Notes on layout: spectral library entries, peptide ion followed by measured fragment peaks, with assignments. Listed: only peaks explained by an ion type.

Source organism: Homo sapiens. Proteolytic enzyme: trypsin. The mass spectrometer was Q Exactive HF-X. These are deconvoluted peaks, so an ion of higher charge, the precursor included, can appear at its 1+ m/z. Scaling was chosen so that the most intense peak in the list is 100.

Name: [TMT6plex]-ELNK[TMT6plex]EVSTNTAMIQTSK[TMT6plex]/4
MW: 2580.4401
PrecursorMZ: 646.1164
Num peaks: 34
101.071 4 Imm-Q
102.055 4 Imm-E
104.053 12 Imm-M
173.092 3 TA internal
198.087 5 TN-H2O internal
216.098 3 TN internal
230.170 35 whole tag
232.158 2 y(2) 2+
242.150 4 IQ internal
376.276 35 y(1)
463.308 36 y(2)
564.356 48 y(3)
577.352 65 b(6)-H2O 2+
620.870 3 b(7)-H2O 2+
674.405 18 y(4)-H2O
675.386 11 y(4)-NH3
692.415 31 y(4)
728.413 3 b(9)-H2O 2+
787.494 2 y(5)-H2O
805.498 5 y(5)
943.599 9 b(4)
1072.642 26 b(5)
1171.710 47 b(6)
1258.743 29 b(7)
1341.777 6 b(8)-H2O
1359.789 15 b(8)
1473.831 53 b(9)
1546.885 17 a(10)
1556.870 55 b(10)-H2O
1574.880 90 b(10)
1627.903 28 b(11)-H2O
1645.917 100 b(11)
1759.921 2 b(12)-NH3
1776.954 27 b(12)
Confidence in the match: 99%

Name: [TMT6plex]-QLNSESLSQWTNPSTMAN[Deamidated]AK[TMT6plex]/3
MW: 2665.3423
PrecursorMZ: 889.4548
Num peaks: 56
101.071 4 Imm-Q
102.055 2 Imm-E
157.097 3 PS-CO internal
159.092 42 Imm-W
167.081 4 PS-H2O internal
173.129 2 SL-CO internal
185.092 3 PS internal
198.087 2 SQ-H2O internal
201.123 3 SL internal
212.103 2 NP internal
216.098 10 SQ internal
230.170 25 whole tag
268.129 10 PST-H2O internal
270.124 3 WT-H2O internal
286.142 7 PST internal
288.134 2 WT internal
330.233 2 a(1)
358.228 11 b(1)
376.276 36 y(1)
384.167 2 SQW-H2O internal
402.177 4 SQW internal
417.180 2 PSTM internal
447.313 100 y(2)
471.313 8 b(2)
545.316 2 y(3)-NH3
562.341 49 y(3)
585.357 15 b(3)
633.378 41 y(4)
654.378 3 b(4)-H2O
672.388 9 b(4)
764.419 15 y(5)
773.436 4 a(5)
783.420 5 b(5)-H2O
801.431 29 b(5)
847.455 2 y(6)-H2O
865.466 12 y(6)
870.453 27 b(6)-H2O
952.499 8 y(7)
973.554 6 a(7)
983.537 14 b(7)-H2O
1001.547 29 b(7)
1031.539 3 y(8)-H2O
1049.551 43 y(8)
1060.585 2 a(8)
1070.567 13 b(8)-H2O
1088.580 21 b(8)
1163.593 6 y(9)
1188.643 5 a(9)
1198.626 14 b(9)-H2O
1216.638 28 b(9)
1264.640 5 y(10)
1374.717 3 a(10)
1402.718 11 b(10)
1503.764 4 b(11)
1617.809 4 b(12)
1784.864 3 b(14)-NH3
Confidence in the match: 99%

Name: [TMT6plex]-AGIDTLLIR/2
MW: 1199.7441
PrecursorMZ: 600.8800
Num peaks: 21
112.087 2 Imm-R-NH3
158.092 6 y(1)-NH3
175.119 40 y(1)
230.170 100 whole tag
271.177 9 y(2)-NH3
273.212 6 a(1)
288.204 5 y(2)
301.207 6 b(1)
358.229 5 b(2)
384.260 2 y(3)-NH3
443.318 3 a(3)
471.314 3 b(3)
586.341 23 b(4)
615.419 26 y(5)
669.378 3 b(5)-H2O
687.389 22 b(5)
772.479 4 a(6)
800.473 18 b(6)
883.525 14 y(8)-NH3
900.552 6 y(8)
913.557 8 b(7)
Confidence in the match: 99%

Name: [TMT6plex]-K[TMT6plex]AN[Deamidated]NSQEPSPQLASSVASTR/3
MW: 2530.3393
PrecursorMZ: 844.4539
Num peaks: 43
101.071 2 Imm-Q
175.119 4 y(1)
185.092 2 PS internal
198.123 2 PQ-CO internal
226.119 10 PQ internal
230.170 6 whole tag
339.203 3 PQL internal
346.172 1 y(3)-NH3
410.204 2 PSPQ internal
434.236 3 y(4)
444.271 3 b(4) 2+
501.272 1 y(10)-H2O 2+
533.305 2 y(5)
542.810 2 b(6)-H2O 2+
550.292 4 y(11)-NH3 2+
587.428 3 b(1)
607.828 3 b(7)-NH3 2+
620.336 4 y(6)
656.354 1 b(8)-NH3 2+
658.466 3 b(2)
699.373 4 b(9)-H2O 2+
707.367 8 y(7)
773.492 100 b(3)
778.406 16 y(8)
877.478 2 b(12) 2+
887.540 2 b(4)
891.490 15 y(9)
974.569 4 b(5)
1019.545 5 y(10)
1074.631 13 a(6)
1102.626 25 b(6)
1116.599 38 y(11)
1203.678 13 a(7)
1213.648 1 b(7)-H2O
1231.667 57 b(7)
1300.685 32 y(13)
1328.719 12 b(8)
1387.752 2 a(9)
1415.752 19 b(9)
1429.729 3 y(14)
1640.867 4 b(11)
1741.845 2 y(17)-NH3
1758.859 16 y(17)
Confidence in the match: 99%

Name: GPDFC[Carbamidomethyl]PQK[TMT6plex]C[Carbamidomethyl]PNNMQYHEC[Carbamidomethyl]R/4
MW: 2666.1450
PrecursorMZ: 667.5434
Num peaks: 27
101.071 14 Imm-Q
104.053 8 Imm-M
110.071 67 Imm-H
120.081 27 Imm-F
133.043 38 Imm-C(cam)
136.076 21 Imm-Y
155.081 33 b(2)
158.092 6 y(1)-NH3
175.119 31 y(1)
230.170 100 whole tag
270.108 82 b(3)
326.146 7 PNN internal
335.150 38 y(2)
389.182 27 a(4)
417.177 11 b(4)
464.192 21 y(3)
583.376 23 PQK[TMT6plex] internal
601.251 52 y(4)
743.407 37 C[Carbamidomethyl]PQK[TMT6plex] internal
764.314 48 y(5)
875.347 12 y(6)-NH3
892.371 30 y(6)
1023.414 26 y(7)
1137.457 13 y(8)
1348.551 34 y(10)
1865.838 12 y(12)
2090.950 51 y(14)
Confidence in the match: 99%

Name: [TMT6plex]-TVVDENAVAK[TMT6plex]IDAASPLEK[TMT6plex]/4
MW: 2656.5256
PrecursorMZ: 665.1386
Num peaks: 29
102.055 12 Imm-E
230.170 100 whole tag
331.218 8 b(1)
359.120 5 DEN internal
376.275 93 y(1)
393.233 6 y(5)-NH3 2+
430.286 17 b(2)
487.307 5 y(2)-H2O
505.318 46 y(2)
528.372 5 VAK[TMT6plex] internal
529.353 21 b(3)
586.375 6 K[TMT6plex]ID internal
618.402 27 y(3)
644.380 38 b(4)
657.413 18 AK[TMT6plex]ID internal
715.455 79 y(4)
773.424 32 b(5)
802.487 10 y(5)
887.466 26 b(6)
958.503 41 b(7)
1057.575 5 b(8)
1485.868 16 b(10)
1600.968 29 y(11)
1700.036 9 y(12)
1713.980 24 b(12)
1785.016 10 b(13)
1856.049 12 b(14)
1925.073 6 b(15)-H2O
1943.081 5 b(15)
Confidence in the match: 99%